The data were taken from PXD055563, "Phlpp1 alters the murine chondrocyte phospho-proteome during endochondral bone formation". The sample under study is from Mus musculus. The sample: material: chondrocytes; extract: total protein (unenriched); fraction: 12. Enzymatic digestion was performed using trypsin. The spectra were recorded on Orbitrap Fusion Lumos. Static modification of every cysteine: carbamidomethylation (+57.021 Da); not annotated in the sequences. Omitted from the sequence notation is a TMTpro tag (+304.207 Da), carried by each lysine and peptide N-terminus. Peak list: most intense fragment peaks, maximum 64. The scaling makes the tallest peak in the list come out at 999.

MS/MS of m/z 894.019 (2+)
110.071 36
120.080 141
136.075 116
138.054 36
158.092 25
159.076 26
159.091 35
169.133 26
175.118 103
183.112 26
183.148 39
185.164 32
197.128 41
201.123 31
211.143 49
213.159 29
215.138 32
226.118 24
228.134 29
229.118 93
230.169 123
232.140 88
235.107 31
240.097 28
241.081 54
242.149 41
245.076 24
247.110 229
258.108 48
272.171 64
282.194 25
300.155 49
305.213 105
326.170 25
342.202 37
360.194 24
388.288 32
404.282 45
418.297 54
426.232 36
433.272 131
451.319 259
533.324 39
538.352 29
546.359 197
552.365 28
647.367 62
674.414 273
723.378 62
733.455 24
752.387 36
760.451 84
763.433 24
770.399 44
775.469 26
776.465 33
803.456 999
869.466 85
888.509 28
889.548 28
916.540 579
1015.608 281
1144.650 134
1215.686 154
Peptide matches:
1) QIQELVEAIVLPM	confident
Modified residues: only the fixed ones | Calculated monoisotopic mass: 1786.0235 Da | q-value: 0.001 | Source protein: 26S proteasome regulatory subunit 6A (Psmc3, O88685) | Protein positions: 197-209 | Taxon: Mus musculus | Precursor neutral mass: 1786.023 Da
What each peak is:
803.456,b4
916.540,b5
1015.608,b6
674.414,b3
247.110,y2
546.359,b2
1215.686,b8
1144.650,b7
433.272,b1
305.213,whole tag
229.118,int. VE
211.143,int. LP
300.155,int. VEA
258.108,int. QE
242.149,int. IQ
183.148,int. LP-CO
342.202,int. ELV
185.164,int. LV-CO
201.123,int. VE-CO
213.159,int. LV
240.097,int. QE-H2O
360.194,y3